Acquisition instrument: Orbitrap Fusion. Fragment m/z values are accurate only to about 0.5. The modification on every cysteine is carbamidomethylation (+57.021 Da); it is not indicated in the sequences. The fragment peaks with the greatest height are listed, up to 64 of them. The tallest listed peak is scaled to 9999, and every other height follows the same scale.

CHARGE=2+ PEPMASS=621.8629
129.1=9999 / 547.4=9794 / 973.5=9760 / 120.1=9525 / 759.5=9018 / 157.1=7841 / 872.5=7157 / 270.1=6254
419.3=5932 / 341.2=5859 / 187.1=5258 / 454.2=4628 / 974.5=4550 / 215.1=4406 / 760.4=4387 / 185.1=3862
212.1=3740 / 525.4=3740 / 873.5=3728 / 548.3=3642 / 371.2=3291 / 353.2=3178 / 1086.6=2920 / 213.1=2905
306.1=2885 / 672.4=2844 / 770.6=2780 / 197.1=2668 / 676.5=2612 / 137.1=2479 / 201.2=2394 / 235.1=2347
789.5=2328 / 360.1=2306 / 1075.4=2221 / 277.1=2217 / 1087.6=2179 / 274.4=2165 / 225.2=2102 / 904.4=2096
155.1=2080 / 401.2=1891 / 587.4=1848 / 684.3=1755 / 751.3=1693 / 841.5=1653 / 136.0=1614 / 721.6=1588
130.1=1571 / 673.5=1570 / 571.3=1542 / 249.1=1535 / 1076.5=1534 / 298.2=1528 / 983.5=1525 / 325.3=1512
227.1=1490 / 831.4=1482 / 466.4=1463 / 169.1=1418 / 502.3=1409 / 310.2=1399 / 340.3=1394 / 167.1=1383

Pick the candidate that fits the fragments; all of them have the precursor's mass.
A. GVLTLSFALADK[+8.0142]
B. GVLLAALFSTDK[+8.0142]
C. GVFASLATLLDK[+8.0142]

A, which is GVLTLSFALADK[+8.0142]. In terms of matched b and y ions, the counts are 14 for A, 11 for B and 5 for C.

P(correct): 99%
Matched peaks: 120.1 [immonium F], 129.1 [a2], 137.1 [y1-H2O], 155.1 [y1], 157.1 [b2], 270.1 [y2 or b3], 341.2 [y3], 353.2 [b4-H2O], 371.2 [b4], 454.2 [y4], 525.4 [y5], 571.3 [b6], 672.4 [y6], 673.5 [y6 M+1], 759.5 [y7], 760.4 [y7 M+1], 789.5 [b8], 872.5 [y8], 873.5 [y8 M+1], 973.5 [y9], 974.5 [y9 M+1], 1086.6 [y10], 1087.6 [y10 M+1]